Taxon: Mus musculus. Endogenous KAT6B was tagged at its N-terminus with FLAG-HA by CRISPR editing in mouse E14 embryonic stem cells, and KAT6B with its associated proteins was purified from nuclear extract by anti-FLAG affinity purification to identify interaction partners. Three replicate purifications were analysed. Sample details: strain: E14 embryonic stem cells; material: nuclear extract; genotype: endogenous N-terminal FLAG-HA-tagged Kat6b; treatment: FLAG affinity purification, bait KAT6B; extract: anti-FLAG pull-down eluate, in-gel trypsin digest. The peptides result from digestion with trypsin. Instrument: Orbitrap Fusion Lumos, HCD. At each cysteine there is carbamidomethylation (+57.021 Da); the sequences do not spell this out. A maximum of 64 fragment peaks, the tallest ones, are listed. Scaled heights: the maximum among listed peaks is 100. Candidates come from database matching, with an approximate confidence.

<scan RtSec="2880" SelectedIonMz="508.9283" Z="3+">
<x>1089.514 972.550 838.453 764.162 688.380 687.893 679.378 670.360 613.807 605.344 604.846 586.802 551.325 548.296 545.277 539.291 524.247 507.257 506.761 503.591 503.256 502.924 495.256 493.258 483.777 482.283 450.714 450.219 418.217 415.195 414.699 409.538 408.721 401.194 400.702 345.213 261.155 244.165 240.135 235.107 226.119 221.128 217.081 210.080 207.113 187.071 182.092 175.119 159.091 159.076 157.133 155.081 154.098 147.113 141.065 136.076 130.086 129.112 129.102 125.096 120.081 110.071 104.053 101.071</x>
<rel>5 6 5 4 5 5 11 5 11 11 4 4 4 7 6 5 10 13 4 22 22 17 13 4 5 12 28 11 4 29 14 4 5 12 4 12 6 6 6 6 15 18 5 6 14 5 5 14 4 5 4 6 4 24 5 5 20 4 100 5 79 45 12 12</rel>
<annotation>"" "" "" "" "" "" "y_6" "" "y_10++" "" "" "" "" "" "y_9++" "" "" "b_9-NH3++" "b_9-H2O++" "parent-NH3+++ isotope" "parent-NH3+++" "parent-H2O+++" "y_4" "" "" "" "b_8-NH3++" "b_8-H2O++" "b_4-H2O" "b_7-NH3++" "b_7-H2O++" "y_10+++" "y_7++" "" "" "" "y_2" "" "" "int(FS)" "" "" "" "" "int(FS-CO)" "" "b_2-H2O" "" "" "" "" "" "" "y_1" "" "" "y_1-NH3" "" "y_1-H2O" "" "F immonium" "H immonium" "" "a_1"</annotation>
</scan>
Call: QAVHCIHAIFSNK
Est. probability: 99%
PTMs: only the fixed ones; Elemental formula: C67H105N21O18S; Backbone bonds with an ion: 7 of 12; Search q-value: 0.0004; Observed mass: 1523.763 Da